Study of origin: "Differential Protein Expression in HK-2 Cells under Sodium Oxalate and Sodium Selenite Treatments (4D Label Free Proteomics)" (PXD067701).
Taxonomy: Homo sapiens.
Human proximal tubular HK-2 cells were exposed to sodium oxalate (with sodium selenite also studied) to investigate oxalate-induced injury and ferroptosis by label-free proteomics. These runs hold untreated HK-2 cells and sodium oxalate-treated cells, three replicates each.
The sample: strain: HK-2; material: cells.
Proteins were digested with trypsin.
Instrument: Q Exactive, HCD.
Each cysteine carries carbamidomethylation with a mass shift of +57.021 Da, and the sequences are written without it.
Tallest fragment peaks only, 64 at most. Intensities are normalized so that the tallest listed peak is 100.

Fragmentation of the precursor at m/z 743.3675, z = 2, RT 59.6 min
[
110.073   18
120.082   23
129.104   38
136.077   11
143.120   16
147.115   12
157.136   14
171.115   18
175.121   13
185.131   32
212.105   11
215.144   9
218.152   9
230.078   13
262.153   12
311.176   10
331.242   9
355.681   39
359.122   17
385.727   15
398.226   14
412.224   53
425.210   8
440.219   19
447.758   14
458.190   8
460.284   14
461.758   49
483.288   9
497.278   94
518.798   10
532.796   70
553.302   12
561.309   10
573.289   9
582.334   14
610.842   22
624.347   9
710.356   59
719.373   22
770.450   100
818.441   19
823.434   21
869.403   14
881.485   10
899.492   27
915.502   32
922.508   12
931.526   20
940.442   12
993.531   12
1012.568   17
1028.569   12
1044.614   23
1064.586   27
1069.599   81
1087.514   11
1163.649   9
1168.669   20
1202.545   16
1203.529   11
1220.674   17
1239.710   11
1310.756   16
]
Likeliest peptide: IAVDFASEDIYDK (high)
Molecular formula: C67H100N14O24
Calculated mass: 1484.7035 Da
Mass error: +11.4 ppm
Measured neutral mass: 1484.720 Da
Specificity: one end was not made by the enzyme
Stretches of unproven order: I1-A2, S7-I10, Y11-D12
Peak labels: 129.104 [y1-18] | 185.131 [b2] | 120.082 [immonium F] | 1202.545 [y10] | 157.136 [a2] | 869.403 [y7] | 147.115 [y1] | 940.442 [y8] | 136.077 [immonium Y] | 1087.514 [y9] | 425.210 [y3]